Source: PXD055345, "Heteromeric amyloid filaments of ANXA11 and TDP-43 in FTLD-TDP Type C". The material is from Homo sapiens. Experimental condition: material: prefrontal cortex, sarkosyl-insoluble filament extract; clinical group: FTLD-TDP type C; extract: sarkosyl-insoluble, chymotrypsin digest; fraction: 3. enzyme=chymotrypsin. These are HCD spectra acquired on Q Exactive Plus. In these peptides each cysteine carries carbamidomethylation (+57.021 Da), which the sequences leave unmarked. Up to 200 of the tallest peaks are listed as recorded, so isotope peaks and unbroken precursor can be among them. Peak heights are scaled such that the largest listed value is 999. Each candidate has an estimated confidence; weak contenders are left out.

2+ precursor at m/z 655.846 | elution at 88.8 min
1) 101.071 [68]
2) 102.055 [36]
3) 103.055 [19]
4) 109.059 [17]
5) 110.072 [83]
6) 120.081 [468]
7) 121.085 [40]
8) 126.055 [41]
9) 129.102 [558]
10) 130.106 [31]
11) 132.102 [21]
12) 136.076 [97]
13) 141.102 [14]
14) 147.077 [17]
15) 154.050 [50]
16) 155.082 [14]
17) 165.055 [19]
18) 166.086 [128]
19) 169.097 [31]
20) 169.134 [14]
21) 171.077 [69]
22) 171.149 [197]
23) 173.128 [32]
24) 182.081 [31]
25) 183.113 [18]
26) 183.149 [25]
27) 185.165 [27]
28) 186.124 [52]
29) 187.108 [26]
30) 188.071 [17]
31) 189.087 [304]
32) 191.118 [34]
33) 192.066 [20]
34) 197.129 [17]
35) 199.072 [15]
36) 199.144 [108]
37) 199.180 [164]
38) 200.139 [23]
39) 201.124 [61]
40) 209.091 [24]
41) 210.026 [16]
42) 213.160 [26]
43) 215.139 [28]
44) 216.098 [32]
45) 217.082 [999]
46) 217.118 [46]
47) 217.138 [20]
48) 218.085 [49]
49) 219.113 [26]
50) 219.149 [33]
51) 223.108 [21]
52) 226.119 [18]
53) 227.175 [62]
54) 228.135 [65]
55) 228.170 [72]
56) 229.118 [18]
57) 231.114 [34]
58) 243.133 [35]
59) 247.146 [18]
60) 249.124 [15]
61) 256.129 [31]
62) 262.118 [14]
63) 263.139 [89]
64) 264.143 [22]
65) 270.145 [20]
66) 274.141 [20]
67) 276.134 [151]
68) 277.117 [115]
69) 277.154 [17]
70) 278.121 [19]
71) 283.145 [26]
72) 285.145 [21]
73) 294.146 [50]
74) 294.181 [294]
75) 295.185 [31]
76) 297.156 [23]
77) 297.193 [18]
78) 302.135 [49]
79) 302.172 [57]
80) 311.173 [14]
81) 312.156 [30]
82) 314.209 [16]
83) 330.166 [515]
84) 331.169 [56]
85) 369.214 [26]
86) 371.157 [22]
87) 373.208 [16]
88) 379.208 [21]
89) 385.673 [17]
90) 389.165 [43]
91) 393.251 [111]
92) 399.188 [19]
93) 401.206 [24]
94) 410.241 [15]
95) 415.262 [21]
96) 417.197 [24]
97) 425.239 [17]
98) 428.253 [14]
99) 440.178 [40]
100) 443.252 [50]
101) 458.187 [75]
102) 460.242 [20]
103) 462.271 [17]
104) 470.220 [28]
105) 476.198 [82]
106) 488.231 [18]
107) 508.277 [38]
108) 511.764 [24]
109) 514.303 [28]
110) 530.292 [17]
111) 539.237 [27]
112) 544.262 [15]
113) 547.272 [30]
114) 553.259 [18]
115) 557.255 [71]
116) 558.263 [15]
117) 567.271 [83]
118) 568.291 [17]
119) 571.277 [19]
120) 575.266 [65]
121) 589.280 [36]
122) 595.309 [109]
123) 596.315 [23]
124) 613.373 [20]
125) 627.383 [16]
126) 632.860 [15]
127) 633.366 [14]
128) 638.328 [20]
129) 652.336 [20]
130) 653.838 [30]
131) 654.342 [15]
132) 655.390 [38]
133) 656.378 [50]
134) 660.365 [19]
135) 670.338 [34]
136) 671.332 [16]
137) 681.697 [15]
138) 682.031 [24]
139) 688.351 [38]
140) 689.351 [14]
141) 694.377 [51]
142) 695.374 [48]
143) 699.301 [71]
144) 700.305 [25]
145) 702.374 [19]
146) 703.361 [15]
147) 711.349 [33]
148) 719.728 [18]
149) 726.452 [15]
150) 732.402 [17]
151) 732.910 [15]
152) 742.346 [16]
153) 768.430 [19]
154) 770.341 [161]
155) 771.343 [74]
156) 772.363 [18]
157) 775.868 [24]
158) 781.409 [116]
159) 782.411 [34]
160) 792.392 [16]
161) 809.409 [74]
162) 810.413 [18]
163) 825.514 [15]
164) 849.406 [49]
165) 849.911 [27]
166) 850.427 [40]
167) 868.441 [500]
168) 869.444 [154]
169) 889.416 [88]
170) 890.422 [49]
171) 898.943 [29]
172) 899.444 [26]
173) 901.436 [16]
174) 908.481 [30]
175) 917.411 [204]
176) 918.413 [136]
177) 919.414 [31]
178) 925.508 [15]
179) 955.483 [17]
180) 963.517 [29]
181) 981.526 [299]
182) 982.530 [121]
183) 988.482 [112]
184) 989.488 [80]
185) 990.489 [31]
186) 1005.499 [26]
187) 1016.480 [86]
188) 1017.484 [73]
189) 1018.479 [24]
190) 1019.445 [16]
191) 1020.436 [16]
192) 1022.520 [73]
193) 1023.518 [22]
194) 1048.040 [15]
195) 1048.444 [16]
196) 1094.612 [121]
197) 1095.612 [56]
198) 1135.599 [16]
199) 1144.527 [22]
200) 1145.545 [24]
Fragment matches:
166.086: y1 +F
294.181: y2 +K
393.251: y3 +V
508.277: y4 +D
595.309: y5 +S
694.377: y6 +V
781.409: y7 +S
868.441: y8 +S
981.526: y9 +I
1094.612: y10 +I
217.082: b2 +SE
330.166: b3 +I
443.252: b4 +I
277.154: y2-NH3
850.427: y8-H2O
963.517: y9-H2O
199.072: b2-H2O
312.156: b3-H2O
425.239: b4-H2O
189.087: a2
302.172: a3
169.097: int(SV-H2O)
173.128: int(IS-CO)
183.113: int(IS-H2O)
187.108: int(SV)
199.180: int(II-CO)
201.124: int(IS)
215.139: int(EI-CO)
227.175: int(II)
228.170: int(VK)
243.133: int(EI)
256.129: int(SSV-H2O)
274.141: int(SSV)
302.135: int(VSD)
314.209: int(IIS)
389.165: int(SVSD)
401.206: int(VSDV)
102.055: immonium E
120.081: immonium F
121.085: immonium F M+1
218.085: b2 M+1
295.185: y2 M+1
331.169: b3 M+1
596.315: y5 M+1
782.411: y7 M+1
869.444: y8 M+1
982.530: y9 M+1
1095.612: y10 M+1
Peptide call: SEIISSVSDVKF - 0.99
Modifications: none
Chemical formula: C58H95N13O21
Calculated mass: 1309.6765 Da
Share of listed intensity explained: 48%
Bond coverage: 10 of 11
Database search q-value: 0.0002
From protein: Serine/threonine-protein phosphatase 2A 55 kDa regulatory subunit B gamma isoform (PPP2R2C, Q9Y2T4)
Residues: 278-289
Species: Homo sapiens